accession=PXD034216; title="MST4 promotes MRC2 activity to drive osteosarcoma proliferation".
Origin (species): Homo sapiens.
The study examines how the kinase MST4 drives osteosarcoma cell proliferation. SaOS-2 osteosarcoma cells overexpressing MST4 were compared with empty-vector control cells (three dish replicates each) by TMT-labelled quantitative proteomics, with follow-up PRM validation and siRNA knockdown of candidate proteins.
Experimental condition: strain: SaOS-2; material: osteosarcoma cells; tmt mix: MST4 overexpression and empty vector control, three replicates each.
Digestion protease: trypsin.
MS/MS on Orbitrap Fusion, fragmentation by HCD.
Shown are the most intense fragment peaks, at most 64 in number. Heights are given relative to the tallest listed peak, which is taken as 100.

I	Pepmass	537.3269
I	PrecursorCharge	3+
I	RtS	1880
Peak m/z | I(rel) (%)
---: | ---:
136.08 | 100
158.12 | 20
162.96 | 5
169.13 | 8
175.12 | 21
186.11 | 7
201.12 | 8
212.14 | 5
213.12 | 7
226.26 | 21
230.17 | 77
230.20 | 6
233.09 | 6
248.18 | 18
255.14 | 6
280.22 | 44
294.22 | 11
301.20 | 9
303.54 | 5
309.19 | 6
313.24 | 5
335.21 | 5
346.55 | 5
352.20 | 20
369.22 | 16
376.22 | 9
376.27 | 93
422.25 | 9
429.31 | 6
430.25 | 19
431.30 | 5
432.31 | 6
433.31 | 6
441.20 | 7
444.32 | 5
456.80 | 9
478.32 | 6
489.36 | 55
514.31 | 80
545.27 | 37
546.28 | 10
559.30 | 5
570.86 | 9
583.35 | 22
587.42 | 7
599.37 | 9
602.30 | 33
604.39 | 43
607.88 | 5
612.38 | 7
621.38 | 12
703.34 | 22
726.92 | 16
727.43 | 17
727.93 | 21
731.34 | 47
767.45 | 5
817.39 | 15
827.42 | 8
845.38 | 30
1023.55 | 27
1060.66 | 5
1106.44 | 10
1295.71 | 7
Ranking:
  [TMT6plex]-K[TMT6plex]PVEDITPPR	confident
Modified residues: a TMT 6/10/11-plex tag on the N-terminus and a TMT 6/10/11-plex tag on K1
Precursor mass error: -1.0 ppm
Intensity explained: 29%
Backbone bonds with an ion: 7 of 9
Protein: Gamma-tubulin complex component 2 (TUBGCP2, Q9BSJ2)
Location: 541-550
Taxon: Homo sapiens
Peak identities: 175.12 = y1, 230.17 = cleaved tag, 255.14 = y2-NH3, 294.22 = b1++, 352.20 = y3-NH3, 369.22 = y3, 441.20 = internal PVED, 456.80 = b4++, 514.31 = b5++, 570.86 = b6++, 583.35 = y5, 587.42 = b1, 612.38 = b7-H2O++, 621.38 = b7++, 827.42 = y7, 1023.55 = y9